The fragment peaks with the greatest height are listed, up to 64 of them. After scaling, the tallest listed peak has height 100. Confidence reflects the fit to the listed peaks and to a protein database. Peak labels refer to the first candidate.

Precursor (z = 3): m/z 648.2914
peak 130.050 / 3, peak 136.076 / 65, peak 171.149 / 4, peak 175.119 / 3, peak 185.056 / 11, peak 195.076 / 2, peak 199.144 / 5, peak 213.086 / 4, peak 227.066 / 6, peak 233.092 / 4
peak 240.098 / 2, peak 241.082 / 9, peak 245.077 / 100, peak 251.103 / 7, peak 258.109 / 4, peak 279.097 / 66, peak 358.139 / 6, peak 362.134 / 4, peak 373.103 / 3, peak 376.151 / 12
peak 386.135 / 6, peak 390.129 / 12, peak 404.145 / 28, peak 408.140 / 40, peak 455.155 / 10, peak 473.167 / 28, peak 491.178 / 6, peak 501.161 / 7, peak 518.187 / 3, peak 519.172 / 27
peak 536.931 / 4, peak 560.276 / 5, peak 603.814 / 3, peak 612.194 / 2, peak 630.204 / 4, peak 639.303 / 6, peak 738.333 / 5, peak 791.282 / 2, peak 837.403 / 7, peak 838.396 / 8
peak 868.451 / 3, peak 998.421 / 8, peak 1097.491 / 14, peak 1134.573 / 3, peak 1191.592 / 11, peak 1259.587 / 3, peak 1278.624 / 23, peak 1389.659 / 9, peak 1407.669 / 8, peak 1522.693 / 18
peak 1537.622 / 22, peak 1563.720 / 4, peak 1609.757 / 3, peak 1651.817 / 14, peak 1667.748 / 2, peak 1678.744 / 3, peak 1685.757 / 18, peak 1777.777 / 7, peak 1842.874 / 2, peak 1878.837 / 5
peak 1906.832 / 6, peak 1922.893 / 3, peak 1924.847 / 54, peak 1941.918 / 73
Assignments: [(738.333, "y5"), (837.403, "y6 +V"), (1134.573, "y9 +PSI"), (1191.592, "y10 +G"), (1278.624, "y11 +S"), (1407.669, "y12 +E"), (1522.693, "y13 +D"), (1685.757, "y14 +Y"), (258.109, "b2 +QE"), (1777.777, "b15"), (1389.659, "y12-H2O"), (1667.748, "y14-H2O"), (240.098, "b2-H2O"), (241.082, "b2-NH3"), (404.145, "b3-NH3"), (518.187, "b4-H2O"), (519.172, "b4-NH3"), (791.282, "b7-H2O"), (1609.757, "b14-NH3"), (390.129, "int. EYD-H2O"), (408.140, "int. EYD"), (136.076, "imm Y")]
Candidates, best first:
#1 QEYDESGPSIVHRKC(+47.98)F 0.85
PTMs: trioxidation on C15 | Calculated mass: 1941.8527 Da | Precursor error: -0.2 ppm | Intensity explained: 36% | Bonds covered: 9 of 15

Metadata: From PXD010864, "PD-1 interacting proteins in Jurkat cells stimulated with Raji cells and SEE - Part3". Taxonomy: Homo sapiens. The sample: strain: Jurkat T cells with Raji B cells; material: cell lysate; extract: Strep-Tactin affinity purification of PD-1 complexes. Protein cleavage by trypsin. The mass spectrometer used for acquisition was Orbitrap Fusion Lumos. Processing: isotope clusters collapsed and converted to charge 1; other peaks left as measured.